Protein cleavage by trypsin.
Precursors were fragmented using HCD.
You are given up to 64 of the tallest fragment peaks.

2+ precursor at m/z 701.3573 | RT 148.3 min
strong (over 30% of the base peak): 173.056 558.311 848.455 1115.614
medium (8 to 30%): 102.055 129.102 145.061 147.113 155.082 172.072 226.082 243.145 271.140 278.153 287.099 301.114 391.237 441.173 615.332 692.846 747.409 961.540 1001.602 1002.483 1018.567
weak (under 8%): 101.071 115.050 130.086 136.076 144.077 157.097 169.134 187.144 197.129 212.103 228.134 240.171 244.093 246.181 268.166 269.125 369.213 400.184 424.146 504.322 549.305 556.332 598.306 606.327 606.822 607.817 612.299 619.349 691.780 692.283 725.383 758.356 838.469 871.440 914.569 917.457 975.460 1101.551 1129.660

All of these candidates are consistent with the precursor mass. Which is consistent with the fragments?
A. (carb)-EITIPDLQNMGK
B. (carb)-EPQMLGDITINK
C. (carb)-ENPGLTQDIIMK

Chosen: C ((carb)-ENPGLTQDIIMK).

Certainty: 99%
Assigned peaks:
- imm Q, 101.071
- imm E, 102.055
- y_1-H2O+, 129.102
- y_1-NH3+, 130.086
- a_1+, 145.061
- y_1+, 147.113
- int(PG), 155.082
- b_1+, 173.056
- int(NP), 212.103
- int(QD), 244.093
- int(PGL), 268.166
- int(NPG), 269.125
- y_2+, 278.153
- b_2+, 287.099
- int(PGLT), 369.213
- y_3+, 391.237
- b_4-NH3+, 424.146
- b_4+, 441.173
- y_4+, 504.322
- y_10-H2O++, 549.305
- y_10++, 558.311
- y_11-H2O++, 606.327
- y_11-NH3++, 606.822
- int(PGLTQD), 612.299
- y_11++, 615.332
- y_5+, 619.349
- precursor-NH3++, 692.846
- y_6+, 747.409
- y_7+, 848.455
- y_8+, 961.540
- y_9+, 1018.567
- y_10+, 1115.614